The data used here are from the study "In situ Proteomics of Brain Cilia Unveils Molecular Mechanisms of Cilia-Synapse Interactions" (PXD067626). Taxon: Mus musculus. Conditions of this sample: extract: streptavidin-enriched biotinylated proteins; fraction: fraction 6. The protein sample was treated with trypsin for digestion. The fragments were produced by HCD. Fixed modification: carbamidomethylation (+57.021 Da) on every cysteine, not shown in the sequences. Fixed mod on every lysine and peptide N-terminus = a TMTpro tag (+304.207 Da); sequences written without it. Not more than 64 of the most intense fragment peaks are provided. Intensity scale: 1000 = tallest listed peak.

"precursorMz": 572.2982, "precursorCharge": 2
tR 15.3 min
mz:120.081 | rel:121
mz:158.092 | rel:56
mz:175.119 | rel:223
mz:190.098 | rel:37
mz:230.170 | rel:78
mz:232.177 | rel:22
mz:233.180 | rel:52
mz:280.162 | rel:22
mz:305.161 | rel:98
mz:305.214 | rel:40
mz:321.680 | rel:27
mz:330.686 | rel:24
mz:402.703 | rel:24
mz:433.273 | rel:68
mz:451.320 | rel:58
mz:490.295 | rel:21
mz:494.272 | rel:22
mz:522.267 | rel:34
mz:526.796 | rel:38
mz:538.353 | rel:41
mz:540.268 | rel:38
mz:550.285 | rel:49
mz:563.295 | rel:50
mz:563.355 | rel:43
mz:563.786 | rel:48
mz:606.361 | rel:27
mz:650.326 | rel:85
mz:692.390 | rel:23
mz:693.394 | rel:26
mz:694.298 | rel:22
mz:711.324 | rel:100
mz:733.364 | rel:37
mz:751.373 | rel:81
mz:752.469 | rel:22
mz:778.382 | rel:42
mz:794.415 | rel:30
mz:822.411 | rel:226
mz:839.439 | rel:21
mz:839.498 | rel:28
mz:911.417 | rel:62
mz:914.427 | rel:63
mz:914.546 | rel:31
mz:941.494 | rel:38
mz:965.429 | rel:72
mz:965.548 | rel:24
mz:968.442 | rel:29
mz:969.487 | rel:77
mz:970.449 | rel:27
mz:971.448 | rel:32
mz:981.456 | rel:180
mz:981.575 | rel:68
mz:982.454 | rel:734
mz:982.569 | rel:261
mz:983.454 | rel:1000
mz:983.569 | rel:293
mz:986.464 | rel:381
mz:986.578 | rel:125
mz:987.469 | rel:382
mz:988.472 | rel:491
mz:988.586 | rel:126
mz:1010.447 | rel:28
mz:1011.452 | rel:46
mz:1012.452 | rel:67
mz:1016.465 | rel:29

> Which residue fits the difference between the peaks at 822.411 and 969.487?
Observed 147.076, residue mass 147.068, matched to phenylalanine (F).

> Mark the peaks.
m/z 120.08: imm(F)
m/z 158.09: y1-NH3
m/z 175.12: y1
m/z 305.16: y2-NH3
m/z 305.21: whole tag
m/z 433.27: b1
m/z 490.30: b2
m/z 494.27: y4
m/z 563.30: p-H2O²⁺
m/z 563.79: p-NH3²⁺
m/z 650.33: b3
m/z 694.30: y6-NH3
m/z 711.32: y6
m/z 733.36: b4-H2O
m/z 751.37: b4
m/z 794.42: a5
m/z 822.41: b5
m/z 969.49: b6

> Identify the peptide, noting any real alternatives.
* QGCTAFR (98%)

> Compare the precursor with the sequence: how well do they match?
The theoretical value, m/z 572.2986, yields a relative error of -0.8 ppm.

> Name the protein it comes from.
Dedicator of cytokinesis protein 9 (Dock9, Q8BIK4), residues 1666 to 1672.

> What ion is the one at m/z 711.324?
m/z 711.324 is due to y6, that is, the last 6 residues (GCTAFR), charge 1+.

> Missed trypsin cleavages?
No site was missed.